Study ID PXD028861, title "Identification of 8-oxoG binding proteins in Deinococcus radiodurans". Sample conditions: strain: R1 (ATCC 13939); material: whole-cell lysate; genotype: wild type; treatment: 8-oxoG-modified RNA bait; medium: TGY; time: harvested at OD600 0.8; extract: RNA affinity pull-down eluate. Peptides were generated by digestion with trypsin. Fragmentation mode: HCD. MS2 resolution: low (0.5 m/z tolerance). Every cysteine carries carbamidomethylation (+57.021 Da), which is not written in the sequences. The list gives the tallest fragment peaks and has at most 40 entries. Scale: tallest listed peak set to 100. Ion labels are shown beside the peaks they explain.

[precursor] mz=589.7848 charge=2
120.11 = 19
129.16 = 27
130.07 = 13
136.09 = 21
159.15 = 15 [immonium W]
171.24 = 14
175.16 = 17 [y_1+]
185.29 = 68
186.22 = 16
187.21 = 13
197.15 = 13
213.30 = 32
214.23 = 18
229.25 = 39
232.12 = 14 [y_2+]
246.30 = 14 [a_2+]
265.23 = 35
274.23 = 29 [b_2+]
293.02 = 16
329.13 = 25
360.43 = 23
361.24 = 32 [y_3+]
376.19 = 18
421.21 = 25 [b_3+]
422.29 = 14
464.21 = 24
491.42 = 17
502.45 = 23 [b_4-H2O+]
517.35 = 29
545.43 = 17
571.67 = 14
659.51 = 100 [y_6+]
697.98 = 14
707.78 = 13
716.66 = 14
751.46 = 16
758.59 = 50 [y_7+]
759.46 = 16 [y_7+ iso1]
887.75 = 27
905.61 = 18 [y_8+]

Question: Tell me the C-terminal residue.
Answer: Arginine, i.e. R.

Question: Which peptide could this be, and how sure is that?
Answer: SWM[+15.9949]VGLQEGR (confidence 99%)

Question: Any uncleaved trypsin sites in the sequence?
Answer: None.

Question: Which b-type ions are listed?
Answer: b2 and b3.